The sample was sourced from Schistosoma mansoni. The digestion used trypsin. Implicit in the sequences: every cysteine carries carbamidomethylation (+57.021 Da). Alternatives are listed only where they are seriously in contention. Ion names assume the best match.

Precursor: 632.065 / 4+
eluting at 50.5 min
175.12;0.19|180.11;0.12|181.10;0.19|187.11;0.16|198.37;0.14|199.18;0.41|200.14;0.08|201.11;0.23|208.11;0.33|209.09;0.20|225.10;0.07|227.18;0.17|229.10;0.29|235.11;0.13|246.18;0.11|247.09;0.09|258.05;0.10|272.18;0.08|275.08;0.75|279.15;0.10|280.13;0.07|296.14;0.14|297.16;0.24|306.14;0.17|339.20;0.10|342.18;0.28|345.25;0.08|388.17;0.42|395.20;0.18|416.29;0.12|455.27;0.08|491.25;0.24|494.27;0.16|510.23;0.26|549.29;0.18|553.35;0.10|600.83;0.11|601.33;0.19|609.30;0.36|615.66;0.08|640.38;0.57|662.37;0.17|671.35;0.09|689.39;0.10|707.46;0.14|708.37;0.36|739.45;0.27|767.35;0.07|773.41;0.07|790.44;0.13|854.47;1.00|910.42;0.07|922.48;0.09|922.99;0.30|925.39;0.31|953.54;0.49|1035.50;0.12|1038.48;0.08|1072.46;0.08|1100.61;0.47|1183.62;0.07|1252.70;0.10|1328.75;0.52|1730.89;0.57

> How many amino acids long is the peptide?
Number of residues: 22.

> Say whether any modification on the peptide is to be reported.
No modification to report.

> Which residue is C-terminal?
K, lysine.

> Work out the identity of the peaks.
246.18: y2 | 345.25: y3 | 416.29: y4 | 553.35: y5 | 640.38: y6 | 739.45: y7 | 854.47: y8 | 953.54: y9 | 1100.61: y10 | 275.08: b2 | 388.17: b3 | 258.05: b2-NH3 | 247.09: a2 | 296.14: internal SHA | 395.20: internal VSHA

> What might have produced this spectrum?
  NCIIWGNHSNTQFVDVSHAVVK	near certain, 99%